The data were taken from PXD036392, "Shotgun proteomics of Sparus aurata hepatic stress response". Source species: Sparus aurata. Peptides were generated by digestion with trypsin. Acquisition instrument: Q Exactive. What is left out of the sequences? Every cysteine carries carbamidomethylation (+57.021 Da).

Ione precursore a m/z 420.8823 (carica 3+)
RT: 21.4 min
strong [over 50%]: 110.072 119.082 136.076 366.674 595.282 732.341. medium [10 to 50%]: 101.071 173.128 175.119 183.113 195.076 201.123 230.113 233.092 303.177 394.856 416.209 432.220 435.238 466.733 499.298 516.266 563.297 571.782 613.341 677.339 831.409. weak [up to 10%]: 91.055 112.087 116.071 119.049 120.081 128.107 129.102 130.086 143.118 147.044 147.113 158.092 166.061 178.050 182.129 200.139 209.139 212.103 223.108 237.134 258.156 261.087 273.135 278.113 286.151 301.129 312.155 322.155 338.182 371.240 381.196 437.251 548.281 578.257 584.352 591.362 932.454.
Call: TQVTVHYEQR [0.99]
Mass error: -0.6 ppm
Explained intensity: 71%
Cleavages seen: 8 of 9
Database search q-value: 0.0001
Protein match: S-adenosylmethionine synthase (MAT1A, A0A671YP32)
Precursor neutral mass: 1259.625 Da
Peaks accounted for:
- 101.071: imm. Q
- 110.072: imm. H
- 112.087: imm. R-NH3
- 136.076: imm. Y
- 158.092: y1-NH3
- 173.128: internal VT-CO
- 175.119: y1
- 183.113: internal VT-H2O
- 201.123: internal VT
- 209.139: internal VH-CO
- 212.103: b2-H2O
- 230.113: b2
- 237.134: internal VH
- 273.135: internal HY-CO
- 286.151: y2-NH3
- 301.129: internal HY
- 303.177: y2
- 312.155: b3-NH3
- 338.182: internal TVH
- 366.674: y5 2+
- 416.209: y6 2+
- 432.220: y3
- 437.251: internal VTVH
- 466.733: y7 2+
- 516.266: y8 2+
- 571.782: y9-NH3 2+
- 578.257: y4-NH3
- 595.282: y4
- 732.341: y5
- 831.409: y6
- 932.454: y7